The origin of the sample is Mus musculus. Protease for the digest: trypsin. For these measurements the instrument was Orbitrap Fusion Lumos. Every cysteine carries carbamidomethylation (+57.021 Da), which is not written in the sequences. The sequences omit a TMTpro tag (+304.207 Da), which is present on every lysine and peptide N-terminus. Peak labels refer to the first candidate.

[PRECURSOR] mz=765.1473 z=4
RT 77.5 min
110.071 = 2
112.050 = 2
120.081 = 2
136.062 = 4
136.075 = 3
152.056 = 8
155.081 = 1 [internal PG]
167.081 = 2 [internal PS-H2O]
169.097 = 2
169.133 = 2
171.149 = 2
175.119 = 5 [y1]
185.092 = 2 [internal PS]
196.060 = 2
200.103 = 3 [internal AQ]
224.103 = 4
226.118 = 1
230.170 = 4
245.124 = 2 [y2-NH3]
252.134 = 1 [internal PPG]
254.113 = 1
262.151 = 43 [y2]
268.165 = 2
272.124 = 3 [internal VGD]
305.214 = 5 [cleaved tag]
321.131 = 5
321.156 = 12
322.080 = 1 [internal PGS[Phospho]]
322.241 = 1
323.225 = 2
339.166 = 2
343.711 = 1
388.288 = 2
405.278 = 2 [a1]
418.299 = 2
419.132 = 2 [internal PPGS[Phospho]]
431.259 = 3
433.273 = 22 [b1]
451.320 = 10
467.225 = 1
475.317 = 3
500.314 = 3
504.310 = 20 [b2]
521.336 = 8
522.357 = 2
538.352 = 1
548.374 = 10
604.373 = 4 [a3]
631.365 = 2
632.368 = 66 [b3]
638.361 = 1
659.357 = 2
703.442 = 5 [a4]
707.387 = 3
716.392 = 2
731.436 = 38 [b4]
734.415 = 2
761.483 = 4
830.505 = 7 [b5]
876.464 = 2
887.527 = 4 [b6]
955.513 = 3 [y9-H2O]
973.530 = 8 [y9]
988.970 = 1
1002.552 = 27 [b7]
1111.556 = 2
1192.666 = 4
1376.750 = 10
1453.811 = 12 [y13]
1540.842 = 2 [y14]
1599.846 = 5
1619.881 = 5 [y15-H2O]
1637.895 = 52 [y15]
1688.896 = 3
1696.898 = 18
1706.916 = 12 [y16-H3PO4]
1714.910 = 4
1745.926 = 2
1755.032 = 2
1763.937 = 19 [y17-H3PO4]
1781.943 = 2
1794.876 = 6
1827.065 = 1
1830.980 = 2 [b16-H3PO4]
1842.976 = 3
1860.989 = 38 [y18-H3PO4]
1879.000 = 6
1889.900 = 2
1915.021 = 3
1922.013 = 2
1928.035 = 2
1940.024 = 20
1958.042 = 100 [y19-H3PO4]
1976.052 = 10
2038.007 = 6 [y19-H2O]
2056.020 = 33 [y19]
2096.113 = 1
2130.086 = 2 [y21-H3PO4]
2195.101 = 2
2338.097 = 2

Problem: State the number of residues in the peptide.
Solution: Residues: 26.

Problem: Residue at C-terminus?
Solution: It is arginine (R).

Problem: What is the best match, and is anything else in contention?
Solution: QAQVVGDPPGS[Phospho]PSPVQRPTTLALDSR (0.99)

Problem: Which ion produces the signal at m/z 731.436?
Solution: The ion at m/z 731.436 is b4, corresponding to the first 4 residues (QAQV), charge 1+.

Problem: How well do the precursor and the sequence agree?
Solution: The m/z calculates to 765.1477, so the error is -0.5 ppm.

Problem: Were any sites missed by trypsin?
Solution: None were missed.

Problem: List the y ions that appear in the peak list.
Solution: y1, y2, y9, y13, y14, y15 and y19.